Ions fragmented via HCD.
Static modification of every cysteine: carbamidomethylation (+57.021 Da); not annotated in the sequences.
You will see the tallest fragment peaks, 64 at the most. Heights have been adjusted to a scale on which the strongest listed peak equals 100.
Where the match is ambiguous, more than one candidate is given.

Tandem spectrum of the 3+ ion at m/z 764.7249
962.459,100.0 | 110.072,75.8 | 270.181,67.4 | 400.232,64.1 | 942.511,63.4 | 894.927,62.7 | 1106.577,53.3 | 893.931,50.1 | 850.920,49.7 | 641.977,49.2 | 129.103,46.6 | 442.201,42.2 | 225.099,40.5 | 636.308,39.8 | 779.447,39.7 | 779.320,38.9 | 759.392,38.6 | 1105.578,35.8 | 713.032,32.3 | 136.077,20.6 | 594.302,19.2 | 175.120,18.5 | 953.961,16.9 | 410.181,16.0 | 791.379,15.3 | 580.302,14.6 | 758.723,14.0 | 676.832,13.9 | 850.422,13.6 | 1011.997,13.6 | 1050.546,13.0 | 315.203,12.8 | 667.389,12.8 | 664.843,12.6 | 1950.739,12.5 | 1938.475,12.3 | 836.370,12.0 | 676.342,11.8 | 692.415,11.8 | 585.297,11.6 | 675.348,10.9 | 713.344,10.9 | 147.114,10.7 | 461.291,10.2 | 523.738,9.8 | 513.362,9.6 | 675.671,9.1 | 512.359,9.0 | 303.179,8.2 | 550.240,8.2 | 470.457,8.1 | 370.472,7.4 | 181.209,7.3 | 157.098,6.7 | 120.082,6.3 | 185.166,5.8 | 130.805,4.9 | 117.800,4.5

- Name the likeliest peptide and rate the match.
  #1 GVLVHSGQASGGHYYSYIIQR (0.99)

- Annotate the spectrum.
  110.07 Imm-H | 129.10 a2 | 136.08 Imm-Y | 157.10 b2 | 175.12 y1 | 225.10 internal HS | 270.18 b3 | 303.18 y2 | 410.18 internal HSGQ | 585.30 b13-H2O^2 | 594.30 b13^2 | 692.42 y5 | 713.34 y12-H2O^2 | 758.72 precursor-H2O^3 | 779.45 y6 | 850.42 y15^2 | 893.93 y16^2 | 942.51 y7 | 953.96 y17-NH3^2 | 962.46 y17^2 | 1012.00 y18^2 | 1050.55 b12 | 1105.58 y8

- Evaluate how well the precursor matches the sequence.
  Calc. m/z 764.7222, error +3.6 ppm.

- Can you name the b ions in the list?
  b2, b3, b12 and b13.

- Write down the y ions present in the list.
  y1, y2, y5, y6, y7, y8, y15, y16, y17 and y18.

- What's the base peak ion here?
  For m/z 962.459, the assignment is y17^2: the last 17 residues (HSGQASGGHYYSYIIQR), charge 2+.